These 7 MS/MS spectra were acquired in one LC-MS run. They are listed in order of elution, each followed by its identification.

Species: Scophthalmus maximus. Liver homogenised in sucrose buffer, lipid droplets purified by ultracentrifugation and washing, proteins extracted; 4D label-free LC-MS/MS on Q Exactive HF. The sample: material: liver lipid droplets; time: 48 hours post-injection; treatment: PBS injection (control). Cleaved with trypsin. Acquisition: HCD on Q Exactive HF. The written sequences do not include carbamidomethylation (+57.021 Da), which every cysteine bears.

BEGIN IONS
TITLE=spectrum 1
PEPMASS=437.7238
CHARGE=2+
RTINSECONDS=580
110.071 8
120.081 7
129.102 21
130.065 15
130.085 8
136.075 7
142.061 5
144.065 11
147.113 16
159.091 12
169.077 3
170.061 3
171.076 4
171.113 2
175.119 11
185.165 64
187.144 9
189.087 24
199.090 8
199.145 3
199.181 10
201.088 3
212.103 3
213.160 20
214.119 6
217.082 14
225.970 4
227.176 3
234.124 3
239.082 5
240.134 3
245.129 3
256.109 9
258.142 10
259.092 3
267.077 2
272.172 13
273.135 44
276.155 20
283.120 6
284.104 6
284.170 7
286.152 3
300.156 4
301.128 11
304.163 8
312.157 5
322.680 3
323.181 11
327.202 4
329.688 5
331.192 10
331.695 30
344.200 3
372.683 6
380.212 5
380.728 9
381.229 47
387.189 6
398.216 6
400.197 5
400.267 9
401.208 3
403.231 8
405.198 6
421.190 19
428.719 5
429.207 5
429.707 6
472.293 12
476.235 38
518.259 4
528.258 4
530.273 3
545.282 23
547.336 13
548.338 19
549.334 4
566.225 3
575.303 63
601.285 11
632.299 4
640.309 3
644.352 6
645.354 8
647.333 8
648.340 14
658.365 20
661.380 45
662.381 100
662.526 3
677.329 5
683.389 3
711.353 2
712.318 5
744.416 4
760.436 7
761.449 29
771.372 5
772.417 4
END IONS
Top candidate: DTLFNHK (90%)
Residues the ladder does not order: none
Peak annotations: 110.071 -> imm H, 120.081 -> imm F, 129.102 -> y1-H2O+, 130.085 -> y1-NH3+, 147.113 -> y1+, 189.087 -> a2+, 217.082 -> b2+, 284.170 -> y2+, 312.157 -> b3-H2O+, 329.688 -> y5++, 380.212 -> y6++, 398.216 -> y3+, 428.719 -> prec-H2O++, 429.207 -> prec-NH3++, 528.258 -> y4-NH3+, 545.282 -> y4+, 658.365 -> y5+

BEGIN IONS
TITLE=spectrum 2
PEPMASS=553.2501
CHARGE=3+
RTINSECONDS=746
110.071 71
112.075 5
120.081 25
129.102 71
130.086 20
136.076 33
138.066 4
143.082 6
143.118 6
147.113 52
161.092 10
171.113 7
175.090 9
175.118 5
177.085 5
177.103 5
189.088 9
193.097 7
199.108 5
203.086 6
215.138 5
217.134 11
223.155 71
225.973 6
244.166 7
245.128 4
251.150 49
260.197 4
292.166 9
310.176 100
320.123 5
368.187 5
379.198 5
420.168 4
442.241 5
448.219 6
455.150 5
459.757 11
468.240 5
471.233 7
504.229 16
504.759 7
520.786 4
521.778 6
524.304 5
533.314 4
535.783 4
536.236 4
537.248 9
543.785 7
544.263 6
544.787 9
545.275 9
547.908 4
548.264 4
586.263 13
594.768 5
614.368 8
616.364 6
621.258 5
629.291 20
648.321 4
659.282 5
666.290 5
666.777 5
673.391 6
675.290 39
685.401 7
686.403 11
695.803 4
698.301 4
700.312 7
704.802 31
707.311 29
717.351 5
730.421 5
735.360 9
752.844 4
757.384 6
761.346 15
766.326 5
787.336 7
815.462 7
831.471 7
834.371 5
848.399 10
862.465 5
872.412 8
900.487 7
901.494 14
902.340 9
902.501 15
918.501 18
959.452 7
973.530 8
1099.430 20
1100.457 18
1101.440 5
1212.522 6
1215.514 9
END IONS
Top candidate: FPPTDSYDSDETRK (90%)
Residues the ladder does not order: P3-T4, D5-D8, E11-R13
Peak annotations: 120.081 -> imm F, 129.102 -> y1-H2O+, 130.086 -> y1-NH3+, 136.076 -> imm Y, 147.113 -> y1+, 217.134 -> a2+, 245.128 -> b2+, 368.187 -> y6++, 504.229 -> y13+++, 533.314 -> y4+, 648.321 -> y5+, 698.301 -> y12-H2O++, 707.311 -> y12++, 717.351 -> y6-H2O+, 735.360 -> y6+, 1215.514 -> y10+

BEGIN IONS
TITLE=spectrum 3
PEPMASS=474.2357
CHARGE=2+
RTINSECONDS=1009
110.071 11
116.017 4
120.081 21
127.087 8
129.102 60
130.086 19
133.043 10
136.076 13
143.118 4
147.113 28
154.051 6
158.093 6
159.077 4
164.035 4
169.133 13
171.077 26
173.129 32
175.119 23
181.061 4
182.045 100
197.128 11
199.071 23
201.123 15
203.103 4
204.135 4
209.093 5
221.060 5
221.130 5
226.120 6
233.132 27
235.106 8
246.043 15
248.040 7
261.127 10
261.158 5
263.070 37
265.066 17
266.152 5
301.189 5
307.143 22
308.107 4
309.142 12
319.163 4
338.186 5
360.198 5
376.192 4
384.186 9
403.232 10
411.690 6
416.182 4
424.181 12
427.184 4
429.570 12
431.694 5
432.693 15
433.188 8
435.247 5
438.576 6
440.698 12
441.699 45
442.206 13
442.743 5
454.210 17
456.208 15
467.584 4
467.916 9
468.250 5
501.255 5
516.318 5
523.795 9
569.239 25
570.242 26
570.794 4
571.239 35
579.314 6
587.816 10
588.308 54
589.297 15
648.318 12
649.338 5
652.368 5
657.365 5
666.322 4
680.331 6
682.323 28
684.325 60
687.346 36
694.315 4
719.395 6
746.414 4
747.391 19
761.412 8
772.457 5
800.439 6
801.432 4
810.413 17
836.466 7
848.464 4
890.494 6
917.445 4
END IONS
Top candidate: M[Oxidation]LVSYYR (90%)
Residues the ladder does not order: none
Peak annotations: 136.076 -> imm Y, 158.093 -> y1-NH3+, 175.119 -> y1+, 197.128 -> b2-CH4SO+, 233.132 -> a2+, 261.127 -> b2+, 338.186 -> y2+, 360.198 -> b3+, 501.255 -> y3+, 687.346 -> y5+, 800.439 -> y6+

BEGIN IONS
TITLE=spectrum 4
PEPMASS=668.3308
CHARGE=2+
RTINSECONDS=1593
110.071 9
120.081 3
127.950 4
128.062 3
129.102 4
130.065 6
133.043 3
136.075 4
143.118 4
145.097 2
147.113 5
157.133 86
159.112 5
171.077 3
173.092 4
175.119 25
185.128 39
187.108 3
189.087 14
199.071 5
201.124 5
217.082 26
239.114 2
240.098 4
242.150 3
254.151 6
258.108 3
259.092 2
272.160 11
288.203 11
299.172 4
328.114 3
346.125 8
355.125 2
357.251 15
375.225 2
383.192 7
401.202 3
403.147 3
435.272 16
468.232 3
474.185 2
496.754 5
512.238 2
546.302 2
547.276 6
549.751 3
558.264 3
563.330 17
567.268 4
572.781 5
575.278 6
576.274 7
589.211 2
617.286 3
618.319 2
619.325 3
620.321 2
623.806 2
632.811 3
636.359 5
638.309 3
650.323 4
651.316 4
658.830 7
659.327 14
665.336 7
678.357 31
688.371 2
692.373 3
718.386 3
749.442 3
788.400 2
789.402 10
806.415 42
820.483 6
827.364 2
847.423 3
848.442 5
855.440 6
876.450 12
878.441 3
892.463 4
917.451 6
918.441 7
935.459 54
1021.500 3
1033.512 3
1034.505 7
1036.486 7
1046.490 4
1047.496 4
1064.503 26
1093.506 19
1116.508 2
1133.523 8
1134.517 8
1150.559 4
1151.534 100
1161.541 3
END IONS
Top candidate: ALSEEQDQFLR (99%)
Residues the ladder does not order: none
Peak annotations: 120.081 -> imm F, 157.133 -> a2+, 175.119 -> y1+, 185.128 -> b2+, 189.087 -> SE-CO internal, 199.071 -> SE-H2O internal, 201.124 -> LS internal, 217.082 -> SE internal, 240.098 -> EQ-H2O internal, 254.151 -> b3-H2O+, 258.108 -> EQ internal, 259.092 -> EE internal, 272.160 -> b3+, 288.203 -> y2+, 328.114 -> SEE-H2O internal, 346.125 -> SEE internal, 383.192 -> b4-H2O+, 401.202 -> b4+, 435.272 -> y3+, 468.232 -> y7++, 474.185 -> SEEQ internal, 512.238 -> b5-H2O+, 546.302 -> y4-NH3+, 563.330 -> y4+, 567.268 -> y9-H2O++, 576.274 -> y9++, 623.806 -> y10-H2O++, 632.811 -> y10++, 659.327 -> prec-H2O++, 678.357 -> y5+, 788.400 -> y6-H2O+, 806.415 -> y6+, 917.451 -> y7-H2O+, 935.459 -> y7+, 1046.490 -> y8-H2O+, 1047.496 -> y8-H2O+ isotope, 1064.503 -> y8+, 1133.523 -> y9-H2O+, 1134.517 -> y9-H2O+ isotope, 1151.534 -> y9+, 1161.541 -> b10+

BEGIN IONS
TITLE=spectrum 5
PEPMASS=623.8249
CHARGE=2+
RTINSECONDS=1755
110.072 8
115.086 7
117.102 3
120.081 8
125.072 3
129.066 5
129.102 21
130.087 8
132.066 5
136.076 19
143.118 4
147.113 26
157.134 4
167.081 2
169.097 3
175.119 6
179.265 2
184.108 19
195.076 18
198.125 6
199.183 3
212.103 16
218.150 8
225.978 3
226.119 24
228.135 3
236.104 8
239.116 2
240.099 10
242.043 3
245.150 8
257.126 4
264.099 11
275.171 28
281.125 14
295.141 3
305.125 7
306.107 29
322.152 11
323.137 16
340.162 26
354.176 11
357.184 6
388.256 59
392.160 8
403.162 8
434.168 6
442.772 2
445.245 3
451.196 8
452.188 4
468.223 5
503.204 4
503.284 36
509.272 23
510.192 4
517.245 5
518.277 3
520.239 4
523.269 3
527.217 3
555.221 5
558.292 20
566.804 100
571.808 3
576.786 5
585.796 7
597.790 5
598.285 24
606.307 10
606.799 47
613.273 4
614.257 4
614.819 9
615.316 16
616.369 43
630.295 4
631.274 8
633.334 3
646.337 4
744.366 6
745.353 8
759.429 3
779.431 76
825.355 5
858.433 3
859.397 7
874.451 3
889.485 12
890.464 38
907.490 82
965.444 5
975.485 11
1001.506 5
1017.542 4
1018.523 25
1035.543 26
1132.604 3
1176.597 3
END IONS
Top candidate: NPQQYLDLGAK (99%)
Residues the ladder does not order: none
Peak annotations: 129.066 -> GA internal, 129.102 -> y1-H2O+, 130.087 -> y1-NH3+, 136.076 -> imm Y, 147.113 -> y1+, 184.108 -> a2+, 195.076 -> b2-NH3+, 198.125 -> PQ-CO internal, 212.103 -> b2+, 218.150 -> y2+, 226.119 -> PQ internal, 257.126 -> QQ internal, 275.171 -> y3+, 322.152 -> b3-H2O+, 323.137 -> b3-NH3+, 340.162 -> b3+, 354.176 -> PQQ internal, 388.256 -> y4+, 445.245 -> y8-H2O++, 451.196 -> b4-NH3+, 468.223 -> b4+, 503.284 -> y5+, 509.272 -> y9-H2O++, 517.245 -> PQQY internal, 518.277 -> y9++, 520.239 -> QYLD internal, 558.292 -> y10-NH3++, 566.804 -> y10++, 613.273 -> b5-H2O+, 614.257 -> b5-NH3+, 614.819 -> prec-H2O++, 615.316 -> prec-NH3++, 616.369 -> y6+, 744.366 -> b6+, 745.353 -> PQQYLD internal, 779.431 -> y7+, 859.397 -> b7+, 889.485 -> y8-H2O+, 890.464 -> y8-NH3+, 907.490 -> y8+, 1017.542 -> y9-H2O+, 1018.523 -> y9-NH3+, 1035.543 -> y9+, 1132.604 -> y10+

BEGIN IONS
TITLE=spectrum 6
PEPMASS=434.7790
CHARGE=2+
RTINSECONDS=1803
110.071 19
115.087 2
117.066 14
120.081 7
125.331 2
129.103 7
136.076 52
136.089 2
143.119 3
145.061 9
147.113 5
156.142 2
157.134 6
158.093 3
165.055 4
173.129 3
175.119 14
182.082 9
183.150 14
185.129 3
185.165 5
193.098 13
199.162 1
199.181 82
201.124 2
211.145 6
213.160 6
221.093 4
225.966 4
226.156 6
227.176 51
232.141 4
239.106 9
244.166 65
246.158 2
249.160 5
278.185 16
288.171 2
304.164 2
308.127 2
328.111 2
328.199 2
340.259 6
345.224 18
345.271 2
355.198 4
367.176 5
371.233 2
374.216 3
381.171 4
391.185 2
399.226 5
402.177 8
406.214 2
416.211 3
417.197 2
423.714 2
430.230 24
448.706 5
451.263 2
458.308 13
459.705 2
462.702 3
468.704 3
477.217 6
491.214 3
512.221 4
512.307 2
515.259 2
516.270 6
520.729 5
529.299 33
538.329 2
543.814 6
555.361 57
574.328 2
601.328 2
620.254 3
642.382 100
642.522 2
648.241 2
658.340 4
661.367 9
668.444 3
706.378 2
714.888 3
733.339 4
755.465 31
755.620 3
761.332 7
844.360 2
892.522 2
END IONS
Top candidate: ILLVGEPK (98%)
Residues the ladder does not order: G5-E6
Peak annotations: 129.103 -> y1-H2O+, 147.113 -> y1+, 185.165 -> LV-CO internal, 199.181 -> a2+, 213.160 -> LV internal, 226.156 -> y2-H2O+, 227.176 -> b2+, 244.166 -> y2+, 340.259 -> b3+, 355.198 -> y3-H2O+, 399.226 -> LVGE internal, 430.230 -> y4+, 529.299 -> y5+, 642.382 -> y6+, 755.465 -> y7+
Probably co-isolated: SGYLNDHGSHLPIIGR [z=4] - 145.061 -> b2+, 175.119 -> y1+, 232.141 -> y2+, 308.127 -> b3+, 345.224 -> y3+, 458.308 -> y4+, 555.361 -> y5+, 668.444 -> y6+, 844.360 -> b8+

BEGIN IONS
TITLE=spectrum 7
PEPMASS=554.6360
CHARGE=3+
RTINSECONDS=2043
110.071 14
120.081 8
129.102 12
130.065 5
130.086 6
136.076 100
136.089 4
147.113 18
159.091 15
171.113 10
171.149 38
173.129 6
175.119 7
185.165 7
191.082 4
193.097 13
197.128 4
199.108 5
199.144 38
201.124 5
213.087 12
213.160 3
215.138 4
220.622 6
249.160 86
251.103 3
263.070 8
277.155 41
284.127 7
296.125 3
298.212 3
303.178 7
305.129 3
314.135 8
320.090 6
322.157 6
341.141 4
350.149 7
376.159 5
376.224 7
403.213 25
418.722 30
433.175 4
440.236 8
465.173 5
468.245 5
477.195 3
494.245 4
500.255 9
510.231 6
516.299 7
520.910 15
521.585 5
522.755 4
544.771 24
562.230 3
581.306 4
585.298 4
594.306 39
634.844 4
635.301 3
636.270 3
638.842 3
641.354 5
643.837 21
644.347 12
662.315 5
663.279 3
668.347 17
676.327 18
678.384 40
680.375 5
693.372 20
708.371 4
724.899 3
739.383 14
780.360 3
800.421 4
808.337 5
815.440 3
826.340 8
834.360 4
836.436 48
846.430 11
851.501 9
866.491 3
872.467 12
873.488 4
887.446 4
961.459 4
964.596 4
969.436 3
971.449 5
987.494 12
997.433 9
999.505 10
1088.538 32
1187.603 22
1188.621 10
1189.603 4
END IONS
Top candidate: YIVVVTDGHPITGYK (99%)
Residues the ladder does not order: Y1-I2, P10-I11, T12-Y14
Peak annotations: 110.071 -> imm H, 129.102 -> y1-H2O+, 130.086 -> y1-NH3+, 136.076 -> imm Y, 147.113 -> y1+, 171.149 -> VV-CO internal, 173.129 -> VT-CO internal, 185.165 -> IV-CO internal, 197.128 -> IT-H2O internal, 199.144 -> VV internal, 201.124 -> VT internal, 213.160 -> IV internal, 215.138 -> IT internal, 249.160 -> a2+, 277.155 -> b2+, 298.212 -> VVV internal, 376.224 -> b3+, 468.245 -> y4+, 494.245 -> y9++, 544.771 -> y10++, 585.298 -> y11-H2O++, 594.306 -> y11++, 634.844 -> y12-H2O++, 643.837 -> y12++, 678.384 -> y6+, 693.372 -> y13++, 815.440 -> y7+, 872.467 -> y8+, 987.494 -> y9+, 1088.538 -> y10+, 1187.603 -> y11+
Probably co-isolated: TPDYWYPADLHQR [z=3] - 175.119 -> y1+, 199.108 -> b2+, 303.178 -> y2+, 314.135 -> b3+, 440.236 -> y3+, 477.195 -> b4+, 663.279 -> b5+, 668.347 -> y5+, 739.383 -> y6+, 826.340 -> b6+, 836.436 -> y7+, 999.505 -> y8+